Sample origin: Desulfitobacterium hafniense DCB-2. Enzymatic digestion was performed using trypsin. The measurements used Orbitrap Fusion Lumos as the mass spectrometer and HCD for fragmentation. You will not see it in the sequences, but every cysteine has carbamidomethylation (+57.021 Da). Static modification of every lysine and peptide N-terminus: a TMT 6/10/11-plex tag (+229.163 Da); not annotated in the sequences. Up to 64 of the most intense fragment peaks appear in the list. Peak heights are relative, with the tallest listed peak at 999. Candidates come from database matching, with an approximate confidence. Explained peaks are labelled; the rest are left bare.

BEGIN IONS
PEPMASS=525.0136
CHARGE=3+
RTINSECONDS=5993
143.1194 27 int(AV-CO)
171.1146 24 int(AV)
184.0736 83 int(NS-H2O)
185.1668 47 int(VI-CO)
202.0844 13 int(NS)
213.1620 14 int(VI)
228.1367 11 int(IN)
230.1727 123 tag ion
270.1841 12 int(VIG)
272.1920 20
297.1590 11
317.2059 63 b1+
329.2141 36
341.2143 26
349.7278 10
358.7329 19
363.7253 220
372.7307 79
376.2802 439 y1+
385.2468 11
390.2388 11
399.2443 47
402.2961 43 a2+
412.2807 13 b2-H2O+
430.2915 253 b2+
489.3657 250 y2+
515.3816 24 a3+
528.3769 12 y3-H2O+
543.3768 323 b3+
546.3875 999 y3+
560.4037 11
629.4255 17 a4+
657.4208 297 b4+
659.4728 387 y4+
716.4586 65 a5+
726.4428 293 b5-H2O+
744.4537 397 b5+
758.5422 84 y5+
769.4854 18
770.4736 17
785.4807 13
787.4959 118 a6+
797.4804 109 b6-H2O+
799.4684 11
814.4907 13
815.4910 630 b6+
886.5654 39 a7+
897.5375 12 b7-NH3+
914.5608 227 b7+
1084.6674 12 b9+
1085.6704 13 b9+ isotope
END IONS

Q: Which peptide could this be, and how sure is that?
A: SIINSAVIGIK
Chance of being right: 99%

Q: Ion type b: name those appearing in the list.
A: b1, b2, b3, b4, b5, b6, b7 and b9.